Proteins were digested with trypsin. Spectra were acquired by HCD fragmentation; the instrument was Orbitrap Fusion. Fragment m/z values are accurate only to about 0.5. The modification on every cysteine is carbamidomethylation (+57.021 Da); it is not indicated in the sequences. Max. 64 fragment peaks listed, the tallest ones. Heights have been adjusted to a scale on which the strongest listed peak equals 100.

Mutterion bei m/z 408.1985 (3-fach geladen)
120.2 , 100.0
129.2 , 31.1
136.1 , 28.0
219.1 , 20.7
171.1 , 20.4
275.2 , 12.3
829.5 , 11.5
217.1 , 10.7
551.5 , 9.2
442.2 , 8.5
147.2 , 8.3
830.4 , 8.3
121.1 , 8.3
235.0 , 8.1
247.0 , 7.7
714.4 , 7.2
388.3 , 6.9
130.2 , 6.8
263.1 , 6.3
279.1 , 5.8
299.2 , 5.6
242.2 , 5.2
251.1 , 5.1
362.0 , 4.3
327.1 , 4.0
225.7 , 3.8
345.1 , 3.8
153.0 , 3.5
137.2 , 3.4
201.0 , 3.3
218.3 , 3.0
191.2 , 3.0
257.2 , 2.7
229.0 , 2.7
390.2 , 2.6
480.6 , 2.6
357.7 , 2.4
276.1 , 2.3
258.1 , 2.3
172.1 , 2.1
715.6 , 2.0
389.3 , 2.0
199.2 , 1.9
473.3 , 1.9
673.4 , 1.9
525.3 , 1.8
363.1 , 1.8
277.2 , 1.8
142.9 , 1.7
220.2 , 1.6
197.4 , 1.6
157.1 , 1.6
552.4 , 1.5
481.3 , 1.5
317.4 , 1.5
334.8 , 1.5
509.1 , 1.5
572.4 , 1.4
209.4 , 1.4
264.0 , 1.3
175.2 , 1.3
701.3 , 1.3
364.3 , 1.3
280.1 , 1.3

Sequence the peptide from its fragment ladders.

The uncharged mass of the precursor at m/z 408.1985 (3+) is 1221.574 Da.

Here is the y series, read from the C-terminus and starting from water plus a proton (19.018):
y1 147.2: +128.2 = K/Q
y2 275.2: +128.0 = K/Q
y3 388.3: +113.1 = L/I
y4 551.5: +163.2 = Y
y5 714.4: +162.9 = Y
y6 829.5: +115.1 = D
Subtracting the last y ion from MH+: 393.1 = an unresolved gap

Starting from a proton (1.007), the b series reads from the N-terminus:
b2 263.1: +262.1 = maybe D + F, or D + M(+15.99), or M + M, or V + Y; order not shown
b4 509.1: +246.0 = maybe D + M, or F + V, or M(+15.99) + V; order not shown

b 263.1 plus y 829.5 differs from the neutral mass plus two protons by 131.0 = M

Putting the steps together: [262.1 Da]MDYYL(K/Q)(K/Q). This is not a full sequence. Mass does not tell L from I, so L stands for either.

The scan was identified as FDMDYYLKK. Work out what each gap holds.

262.1 Da is FD, whose residues add up to 262.095.
Calculated mass 1221.574 Da; observed 1221.574 Da.

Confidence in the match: confident, 99%
Assignments: 120.2 (F immonium), 129.2 (y1-H2O), 136.1 (Y immonium), 275.2 (y2), 829.5 (y6), 551.5 (y4), 147.2 (y1), 235.0 (a2), 714.4 (y5), 388.3 (y3), 263.1 (b2), 257.2 (y2-H2O), 357.7 (y5(2+)), 715.6 (y5 M+1), 389.3 (y3 M+1), 552.4 (y4 M+1), 509.1 (b4)